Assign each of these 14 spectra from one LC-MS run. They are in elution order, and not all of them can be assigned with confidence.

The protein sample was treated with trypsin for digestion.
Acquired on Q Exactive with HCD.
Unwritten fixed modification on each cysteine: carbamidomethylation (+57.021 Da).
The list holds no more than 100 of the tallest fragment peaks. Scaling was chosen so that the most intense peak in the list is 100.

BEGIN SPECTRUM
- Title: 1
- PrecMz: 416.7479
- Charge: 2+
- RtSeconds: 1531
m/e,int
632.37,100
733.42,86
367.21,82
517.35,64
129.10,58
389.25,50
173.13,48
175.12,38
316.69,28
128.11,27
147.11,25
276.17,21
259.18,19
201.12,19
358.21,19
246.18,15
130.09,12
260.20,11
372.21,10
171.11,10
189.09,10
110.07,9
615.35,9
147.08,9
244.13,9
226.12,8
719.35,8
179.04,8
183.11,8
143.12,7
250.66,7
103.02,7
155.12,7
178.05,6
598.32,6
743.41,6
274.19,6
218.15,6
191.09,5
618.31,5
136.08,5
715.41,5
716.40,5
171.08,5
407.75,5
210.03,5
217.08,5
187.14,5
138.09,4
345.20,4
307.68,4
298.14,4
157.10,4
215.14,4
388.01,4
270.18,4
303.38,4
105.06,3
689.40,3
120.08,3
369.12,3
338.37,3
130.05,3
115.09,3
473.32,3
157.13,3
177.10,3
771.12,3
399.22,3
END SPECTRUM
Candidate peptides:
- VTDKLTR (prob. 99%)
Precursor mass error: -0.2 ppm
Identified fragments: 173.13 (a2), 175.12 (y1), 183.11 (b2-18), 187.14 (internal-LT-28), 189.09 (internal-TD-28), 201.12 (b2), 215.14 (internal-LT), 217.08 (internal-TD), 244.13 (internal-DK), 250.66 (y4-17^2+), 259.18 (y4^2+), 276.17 (y2), 298.14 (b3-18), 307.68 (y5-18^2+), 316.69 (y5^2+), 358.21 (y6-18^2+), 367.21 (y6^2+), 389.25 (y3), 407.75 (precursor-18^2+), 517.35 (y4), 615.35 (y5-17), 632.37 (y5), 715.41 (y6-18), 716.40 (y6-17), 733.42 (y6)

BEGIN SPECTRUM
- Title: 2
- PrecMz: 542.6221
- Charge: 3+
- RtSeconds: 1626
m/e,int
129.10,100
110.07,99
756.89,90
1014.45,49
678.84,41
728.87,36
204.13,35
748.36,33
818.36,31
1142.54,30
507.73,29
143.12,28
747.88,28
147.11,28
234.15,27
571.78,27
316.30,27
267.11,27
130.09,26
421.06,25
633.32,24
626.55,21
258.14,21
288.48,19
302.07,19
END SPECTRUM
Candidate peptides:
- IGVTIKHEDADKDGK (prob. 50%)
- LGVTIKHEDADKDGK (prob. 50%)
Leucine and isoleucine cannot be told apart here.
Identified fragments for the first candidate: 110.07 (imm(H)), 129.10 (y1-18), 130.09 (y1-17), 143.12 (a2), 147.11 (y1), 204.13 (y2), 258.14 (internal-GVT), 267.11 (internal-HE), 507.73 (y9^2+), 571.78 (y10^2+), 633.32 (y6), 678.84 (y12^2+), 747.88 (y14-18^2+), 748.36 (y14-17^2+), 756.89 (y14^2+), 1014.45 (y9), 1142.54 (y10)

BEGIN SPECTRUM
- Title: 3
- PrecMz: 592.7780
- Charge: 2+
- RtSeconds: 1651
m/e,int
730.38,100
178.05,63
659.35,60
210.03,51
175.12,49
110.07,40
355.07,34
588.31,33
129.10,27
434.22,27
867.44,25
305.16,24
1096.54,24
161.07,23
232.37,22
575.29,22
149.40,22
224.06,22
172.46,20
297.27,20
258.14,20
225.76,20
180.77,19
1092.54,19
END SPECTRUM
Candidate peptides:
- GMEHAAAAAAER (prob. 90%)
Precursor mass error: +0.9 ppm
Identified fragments: 110.07 (imm(H)), 161.07 (a2), 175.12 (y1), 434.22 (y9^2+), 588.31 (y6), 659.35 (y7), 730.38 (y8), 867.44 (y9)

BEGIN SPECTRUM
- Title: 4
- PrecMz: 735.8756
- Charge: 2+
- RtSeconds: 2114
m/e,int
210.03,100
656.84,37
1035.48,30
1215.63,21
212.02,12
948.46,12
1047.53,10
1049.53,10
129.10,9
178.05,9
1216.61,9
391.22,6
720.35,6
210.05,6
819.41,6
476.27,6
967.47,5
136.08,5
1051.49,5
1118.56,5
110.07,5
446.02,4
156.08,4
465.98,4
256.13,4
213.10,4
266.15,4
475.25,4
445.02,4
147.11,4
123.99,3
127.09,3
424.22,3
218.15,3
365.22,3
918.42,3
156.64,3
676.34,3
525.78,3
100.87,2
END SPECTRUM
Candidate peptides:
- TGPPAVEVSSAEQAK (prob. 99%)
Precursor mass error: +0.3 ppm
Identified fragments: 129.10 (y1-18), 147.11 (y1), 218.15 (y2), 256.13 (b3), 266.15 (internal-PPA), 365.22 (internal-PPAV), 424.22 (b5), 475.25 (y4), 656.84 (y13^2+), 676.34 (y14-18^2+), 720.35 (y7), 819.41 (y8), 948.46 (y9), 1047.53 (y10), 1118.56 (y11), 1215.63 (y12)

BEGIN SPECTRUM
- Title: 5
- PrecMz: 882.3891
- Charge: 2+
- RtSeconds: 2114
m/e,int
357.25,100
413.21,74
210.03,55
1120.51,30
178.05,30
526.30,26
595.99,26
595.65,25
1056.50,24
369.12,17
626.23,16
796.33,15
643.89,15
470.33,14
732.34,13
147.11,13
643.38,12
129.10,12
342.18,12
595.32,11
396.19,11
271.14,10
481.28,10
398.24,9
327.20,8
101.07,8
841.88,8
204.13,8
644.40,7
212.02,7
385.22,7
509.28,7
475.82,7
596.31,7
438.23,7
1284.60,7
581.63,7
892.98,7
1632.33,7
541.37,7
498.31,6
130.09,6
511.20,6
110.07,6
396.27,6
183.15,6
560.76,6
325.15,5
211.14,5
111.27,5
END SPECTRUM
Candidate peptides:
- QASENNPNLGIDCM[+15.9949]GK (prob. 90%)
Precursor mass error: +1.3 ppm
Identified fragments: 101.07 (a1), 129.10 (y1-18), 130.09 (y1-17), 147.11 (y1), 204.13 (y2), 511.20 (y4), 560.76 (y10^2+), 626.23 (y5), 796.33 (y7), 1120.51 (y10), 1284.60 (y12-64)

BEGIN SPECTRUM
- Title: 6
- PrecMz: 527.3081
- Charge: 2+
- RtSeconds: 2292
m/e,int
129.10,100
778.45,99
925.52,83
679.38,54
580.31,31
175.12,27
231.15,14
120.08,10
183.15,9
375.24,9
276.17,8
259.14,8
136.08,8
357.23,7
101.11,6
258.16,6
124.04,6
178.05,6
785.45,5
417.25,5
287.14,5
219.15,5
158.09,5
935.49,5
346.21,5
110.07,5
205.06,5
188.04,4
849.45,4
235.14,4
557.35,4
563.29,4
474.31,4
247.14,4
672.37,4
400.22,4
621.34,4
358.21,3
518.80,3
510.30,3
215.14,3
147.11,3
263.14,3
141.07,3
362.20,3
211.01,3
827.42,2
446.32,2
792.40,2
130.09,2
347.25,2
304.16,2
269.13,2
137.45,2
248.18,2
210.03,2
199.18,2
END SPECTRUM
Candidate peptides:
- KFVVYIER (prob. 99%)
Precursor mass error: -0.2 ppm
Identified fragments: 101.11 (a1), 120.08 (imm(F)), 136.08 (imm(Y)), 158.09 (y1-17), 175.12 (y1), 219.15 (internal-FV-28), 235.14 (internal-VY-28), 247.14 (internal-FV), 248.18 (a2), 258.16 (b2-18), 259.14 (b2-17), 263.14 (internal-VY), 276.17 (b2), 287.14 (y2-17), 304.16 (y2), 346.21 (internal-FVV), 347.25 (a3), 357.23 (b3-18), 358.21 (b3-17), 375.24 (b3), 400.22 (y3-17), 417.25 (y3), 446.32 (a4), 474.31 (b4), 518.80 (precursor-17^2+), 563.29 (y4-17), 580.31 (y4), 679.38 (y5), 778.45 (y6), 925.52 (y7)

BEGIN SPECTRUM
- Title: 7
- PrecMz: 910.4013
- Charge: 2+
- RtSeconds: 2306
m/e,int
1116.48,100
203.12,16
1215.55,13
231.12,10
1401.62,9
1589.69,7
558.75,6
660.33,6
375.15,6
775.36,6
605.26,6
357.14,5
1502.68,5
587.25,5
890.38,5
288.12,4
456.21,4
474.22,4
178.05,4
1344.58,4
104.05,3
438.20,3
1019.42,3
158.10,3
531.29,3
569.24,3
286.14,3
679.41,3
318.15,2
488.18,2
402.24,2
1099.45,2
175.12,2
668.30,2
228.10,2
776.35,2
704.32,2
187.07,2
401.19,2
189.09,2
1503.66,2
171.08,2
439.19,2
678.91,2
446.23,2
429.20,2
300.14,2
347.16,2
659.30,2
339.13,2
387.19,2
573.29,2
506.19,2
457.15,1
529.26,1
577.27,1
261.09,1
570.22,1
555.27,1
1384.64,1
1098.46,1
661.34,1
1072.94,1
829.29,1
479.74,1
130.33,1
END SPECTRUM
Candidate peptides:
- MVSTGEVPEDDEENIR (prob. 99%)
Precursor mass error: -3.4 ppm
Identified fragments: 104.05 (imm(M)), 171.08 (internal-ST-18), 175.12 (y1), 187.07 (internal-GE), 189.09 (internal-ST), 203.12 (a2), 231.12 (b2), 286.14 (internal-GEV), 288.12 (internal-TGE), 300.14 (b3-18), 318.15 (b3), 387.19 (internal-TGEV), 401.19 (b4-18), 402.24 (y3), 457.15 (internal-PEDD), 531.29 (y4), 558.75 (y9^2+), 577.27 (a6), 587.25 (b6-18), 605.26 (b6), 660.33 (y5), 704.32 (b7), 775.36 (y6), 890.38 (y7), 1019.42 (y8), 1098.46 (y9-18), 1099.45 (y9-17), 1116.48 (y9), 1215.55 (y10), 1344.58 (y11), 1401.62 (y12), 1502.68 (y13), 1589.69 (y14)

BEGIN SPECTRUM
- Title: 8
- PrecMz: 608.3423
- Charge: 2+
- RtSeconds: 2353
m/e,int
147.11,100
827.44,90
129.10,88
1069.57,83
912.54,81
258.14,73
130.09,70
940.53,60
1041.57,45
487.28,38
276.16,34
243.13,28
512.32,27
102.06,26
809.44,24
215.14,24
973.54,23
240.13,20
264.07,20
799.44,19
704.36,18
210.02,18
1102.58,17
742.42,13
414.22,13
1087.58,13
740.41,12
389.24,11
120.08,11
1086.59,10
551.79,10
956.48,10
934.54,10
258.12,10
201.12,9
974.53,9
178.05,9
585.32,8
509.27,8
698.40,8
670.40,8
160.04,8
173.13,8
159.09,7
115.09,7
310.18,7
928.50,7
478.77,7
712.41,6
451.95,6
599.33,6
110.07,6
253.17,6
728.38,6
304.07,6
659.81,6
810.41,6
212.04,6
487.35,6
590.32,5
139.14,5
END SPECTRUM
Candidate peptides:
- IELRPMSIEK (prob. 99%)
Precursor mass error: +0.6 ppm
Identified fragments: 102.06 (imm(E)), 129.10 (y1-18), 130.09 (y1-17), 147.11 (y1), 173.13 (internal-SI-28), 201.12 (internal-SI), 215.14 (a2), 243.13 (b2), 258.14 (y2-18), 276.16 (y2), 389.24 (y3), 414.22 (b7^2+), 478.77 (y8-17^2+), 487.28 (y8^2+), 512.32 (b4), 551.79 (y9^2+), 599.33 (precursor-18^2+), 704.36 (y6), 712.41 (a6), 740.41 (b6), 809.44 (b7-18), 810.41 (b7-17), 827.44 (b7), 912.54 (a8), 940.53 (b8), 973.54 (y8), 1069.57 (b9), 1102.58 (y9)

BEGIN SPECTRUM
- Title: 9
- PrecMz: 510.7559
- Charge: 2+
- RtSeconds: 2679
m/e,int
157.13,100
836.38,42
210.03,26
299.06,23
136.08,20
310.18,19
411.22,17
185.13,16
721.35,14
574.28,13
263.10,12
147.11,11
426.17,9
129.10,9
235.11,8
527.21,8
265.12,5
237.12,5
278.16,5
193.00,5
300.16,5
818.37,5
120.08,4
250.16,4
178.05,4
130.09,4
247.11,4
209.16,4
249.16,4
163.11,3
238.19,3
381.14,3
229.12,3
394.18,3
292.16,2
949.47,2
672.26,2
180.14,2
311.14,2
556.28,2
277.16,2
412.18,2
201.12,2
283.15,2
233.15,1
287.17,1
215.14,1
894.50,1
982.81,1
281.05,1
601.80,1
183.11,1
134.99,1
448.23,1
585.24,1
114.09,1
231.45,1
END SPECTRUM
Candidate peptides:
- AIDFYTYK (prob. 99%)
Precursor mass error: +0.8 ppm
Identified fragments: 120.08 (imm(F)), 129.10 (y1-18), 130.09 (y1-17), 136.08 (imm(Y)), 147.11 (y1), 157.13 (a2), 185.13 (b2), 201.12 (internal-ID-28), 229.12 (internal-ID), 235.11 (internal-DF-28), 237.12 (internal-YT-28), 247.11 (internal-YT-18), 263.10 (internal-DF), 265.12 (internal-YT), 283.15 (internal-FY-28), 292.16 (y2-18), 300.16 (b3), 310.18 (y2), 311.14 (internal-FY), 411.22 (y3), 426.17 (internal-DFY), 527.21 (internal-DFYT), 556.28 (y4-18), 574.28 (y4), 721.35 (y5), 818.37 (y6-18), 836.38 (y6), 949.47 (y7)

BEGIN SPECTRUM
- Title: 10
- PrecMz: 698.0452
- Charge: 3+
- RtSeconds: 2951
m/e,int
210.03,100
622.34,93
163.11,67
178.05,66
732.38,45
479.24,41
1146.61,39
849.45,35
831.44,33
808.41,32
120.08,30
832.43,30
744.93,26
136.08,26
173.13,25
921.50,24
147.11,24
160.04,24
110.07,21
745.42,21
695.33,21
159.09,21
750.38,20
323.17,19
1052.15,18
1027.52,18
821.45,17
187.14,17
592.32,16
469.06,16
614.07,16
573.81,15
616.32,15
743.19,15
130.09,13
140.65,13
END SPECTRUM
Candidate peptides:
- HNNLIGTVPPQILANYEAK (prob. 99%)
Precursor mass error: +1.2 ppm
Identified fragments: 110.07 (imm(H)), 130.09 (y1-17), 136.08 (imm(Y)), 147.11 (y1), 323.17 (internal-PPQ), 479.24 (b4), 573.81 (y10^2+), 592.32 (b5), 622.34 (y11^2+), 695.33 (y6), 732.38 (b7-18), 750.38 (b7), 808.41 (y7), 831.44 (b8-18), 832.43 (b8-17), 849.45 (b8), 921.50 (y8), 1146.61 (y10)

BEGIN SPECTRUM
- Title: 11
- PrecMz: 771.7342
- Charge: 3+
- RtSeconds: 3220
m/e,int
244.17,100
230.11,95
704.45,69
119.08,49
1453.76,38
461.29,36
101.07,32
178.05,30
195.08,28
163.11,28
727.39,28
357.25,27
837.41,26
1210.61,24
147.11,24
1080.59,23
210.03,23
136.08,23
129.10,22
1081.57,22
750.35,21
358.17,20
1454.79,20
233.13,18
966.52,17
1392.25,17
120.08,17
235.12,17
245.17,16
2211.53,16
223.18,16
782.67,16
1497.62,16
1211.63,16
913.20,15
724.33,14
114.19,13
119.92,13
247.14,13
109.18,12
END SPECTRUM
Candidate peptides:
- TQQAGSSLSPYLNFDPHIIPK (prob. 90%)
Precursor mass error: +0.3 ppm
Identified fragments: 101.07 (imm(Q)), 120.08 (imm(F)), 129.10 (y1-18), 136.08 (imm(Y)), 147.11 (y1), 230.11 (b2), 235.12 (internal-PH), 244.17 (y2), 357.25 (y3), 358.17 (b3), 461.29 (internal-PHII), 704.45 (y6), 727.39 (y12^2+), 750.35 (internal-PYLNFD), 1080.59 (y9)

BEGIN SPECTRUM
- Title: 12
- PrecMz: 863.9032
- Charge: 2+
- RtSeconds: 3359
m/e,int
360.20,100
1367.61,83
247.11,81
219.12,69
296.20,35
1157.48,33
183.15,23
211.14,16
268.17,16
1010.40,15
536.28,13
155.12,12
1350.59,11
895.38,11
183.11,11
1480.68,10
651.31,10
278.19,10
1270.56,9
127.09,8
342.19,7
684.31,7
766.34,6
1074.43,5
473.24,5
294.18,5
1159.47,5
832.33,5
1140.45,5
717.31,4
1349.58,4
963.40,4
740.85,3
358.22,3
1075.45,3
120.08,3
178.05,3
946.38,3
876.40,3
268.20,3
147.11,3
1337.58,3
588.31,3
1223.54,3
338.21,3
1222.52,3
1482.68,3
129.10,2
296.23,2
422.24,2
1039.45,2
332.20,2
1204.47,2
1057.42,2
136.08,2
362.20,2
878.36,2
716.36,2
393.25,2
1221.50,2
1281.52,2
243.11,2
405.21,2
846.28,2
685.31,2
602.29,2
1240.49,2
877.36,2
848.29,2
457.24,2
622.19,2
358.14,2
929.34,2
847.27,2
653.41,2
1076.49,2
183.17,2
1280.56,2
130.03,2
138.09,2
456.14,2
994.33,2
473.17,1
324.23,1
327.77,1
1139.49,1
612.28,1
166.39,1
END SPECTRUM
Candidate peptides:
- M[+15.9949]VLPIFDEDDNQFK (prob. 99%)
Precursor mass error: -0.1 ppm
Identified fragments: 120.08 (imm(F)), 129.10 (y1-18), 147.11 (y1), 183.11 (b2-64), 183.15 (internal-LP-28), 211.14 (internal-LP), 219.12 (a2), 243.11 (internal-NQ), 247.11 (b2), 294.18 (y2), 296.20 (b3-64), 324.23 (internal-LPI), 332.20 (a3), 342.19 (b3-18), 358.14 (internal-DNQ), 358.22 (internal-PIF), 360.20 (b3), 405.21 (y3-17), 422.24 (y3), 457.24 (b4), 473.24 (internal-PIFD), 536.28 (y4), 651.31 (y5), 684.31 (y11^2+), 717.31 (internal-PIFDED), 740.85 (y12^2+), 766.34 (y6), 877.36 (y7-18), 878.36 (y7-17), 895.38 (y7), 1010.40 (y8), 1076.49 (b9), 1140.45 (y9-17), 1157.48 (y9), 1270.56 (y10), 1350.59 (y11-17), 1367.61 (y11), 1480.68 (y12)
Probable second peptide in the scan: GGLYGGPSYCGAPTSQR, 2+, precursor 864.39. Ions: 588.31 (y5), 716.36 (y7), 876.40 (y8), 1280.56 (y12)

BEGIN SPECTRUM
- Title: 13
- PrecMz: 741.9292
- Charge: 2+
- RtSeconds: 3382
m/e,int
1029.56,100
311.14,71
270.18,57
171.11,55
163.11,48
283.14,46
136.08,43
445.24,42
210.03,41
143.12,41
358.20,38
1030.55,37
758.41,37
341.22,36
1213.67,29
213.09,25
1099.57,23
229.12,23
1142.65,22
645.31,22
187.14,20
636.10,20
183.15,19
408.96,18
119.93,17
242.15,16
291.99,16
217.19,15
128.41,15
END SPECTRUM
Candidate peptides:
- GLVALGTLLAESPNK (prob. 99%)
Precursor mass error: -1.0 ppm
Identified fragments: 143.12 (a2), 171.11 (b2), 242.15 (internal-ALG), 270.18 (b3), 341.22 (b4), 358.20 (y3), 445.24 (y4), 645.31 (y6), 758.41 (y7), 1029.56 (y10), 1142.65 (y11), 1213.67 (y12)

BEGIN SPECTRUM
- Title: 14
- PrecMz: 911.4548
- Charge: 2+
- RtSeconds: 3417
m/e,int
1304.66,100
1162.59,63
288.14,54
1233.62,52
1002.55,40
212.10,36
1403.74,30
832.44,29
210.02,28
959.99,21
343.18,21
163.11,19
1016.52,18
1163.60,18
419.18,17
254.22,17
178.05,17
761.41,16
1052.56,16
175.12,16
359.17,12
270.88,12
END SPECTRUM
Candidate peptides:
- VMGMVAACGLASTVLADR (prob. 99%)
Precursor mass error: +0.2 ppm
Identified fragments: 175.12 (y1), 288.14 (b3), 419.18 (b4), 761.41 (y7), 832.44 (y8), 1002.55 (y10), 1162.59 (y11), 1233.62 (y12), 1304.66 (y13), 1403.74 (y14)